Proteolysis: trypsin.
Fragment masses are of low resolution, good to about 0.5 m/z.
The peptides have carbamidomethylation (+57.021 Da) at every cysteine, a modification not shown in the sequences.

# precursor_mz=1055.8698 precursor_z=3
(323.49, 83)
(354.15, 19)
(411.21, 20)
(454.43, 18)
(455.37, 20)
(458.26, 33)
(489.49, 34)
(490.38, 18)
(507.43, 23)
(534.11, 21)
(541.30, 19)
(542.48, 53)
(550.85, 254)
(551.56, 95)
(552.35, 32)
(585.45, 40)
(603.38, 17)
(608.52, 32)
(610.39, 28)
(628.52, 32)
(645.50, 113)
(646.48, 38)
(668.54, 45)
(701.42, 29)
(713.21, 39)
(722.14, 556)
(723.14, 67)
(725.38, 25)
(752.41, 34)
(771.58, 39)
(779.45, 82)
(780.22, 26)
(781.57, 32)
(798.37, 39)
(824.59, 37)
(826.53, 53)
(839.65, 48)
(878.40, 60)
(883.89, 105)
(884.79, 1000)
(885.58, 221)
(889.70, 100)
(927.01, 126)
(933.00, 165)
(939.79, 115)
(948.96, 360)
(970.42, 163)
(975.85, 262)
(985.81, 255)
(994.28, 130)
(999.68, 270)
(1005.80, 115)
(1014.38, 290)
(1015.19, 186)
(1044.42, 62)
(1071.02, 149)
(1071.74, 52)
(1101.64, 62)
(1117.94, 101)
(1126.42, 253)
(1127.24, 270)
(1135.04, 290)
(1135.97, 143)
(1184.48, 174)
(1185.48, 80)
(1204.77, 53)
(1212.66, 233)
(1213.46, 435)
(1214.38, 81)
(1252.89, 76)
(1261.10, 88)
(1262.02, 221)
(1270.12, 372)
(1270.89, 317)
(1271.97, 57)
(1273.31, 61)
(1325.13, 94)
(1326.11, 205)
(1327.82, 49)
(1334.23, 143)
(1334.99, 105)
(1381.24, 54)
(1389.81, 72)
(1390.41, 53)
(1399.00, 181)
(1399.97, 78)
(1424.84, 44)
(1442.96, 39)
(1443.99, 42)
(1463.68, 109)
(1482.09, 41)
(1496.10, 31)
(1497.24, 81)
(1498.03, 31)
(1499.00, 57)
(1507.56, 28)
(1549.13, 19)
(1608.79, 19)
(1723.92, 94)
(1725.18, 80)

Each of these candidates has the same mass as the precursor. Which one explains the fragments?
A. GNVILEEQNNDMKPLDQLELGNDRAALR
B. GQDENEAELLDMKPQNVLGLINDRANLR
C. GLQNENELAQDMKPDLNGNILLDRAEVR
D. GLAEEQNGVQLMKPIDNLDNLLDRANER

It's D: GLAEEQNGVQLMKPIDNLDNLLDRANER.

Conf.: 0.99
Peak assignments: 489.49 y4, 645.50 y5 +R, 323.49 y5^2, 608.52 y10^2, 1442.96 y12 +NL, 722.14 y12^2, 884.79 y15^2 +PID, 948.96 y16^2 +K, 1014.38 y17^2 +M, 1071.02 y18^2 +L, 1135.04 y19^2 +Q, 1184.48 y20^2 +V, 1212.66 y21^2 +G, 1270.12 y22^2 +N, 889.70 y23^3 +Q, 975.85 y25^3 +EE, 1399.00 b13, 1496.10 b14 +P, 1723.92 b16 +ID, 939.79 y16-H2O^2, 1325.13 y23-H2O^2, 781.57 b8-H2O, 771.58 a8, 1261.10 y22-H2O^2 or b23^2, 646.48 y5 13C, 1399.97 b13 13C, 1443.99 y12 13C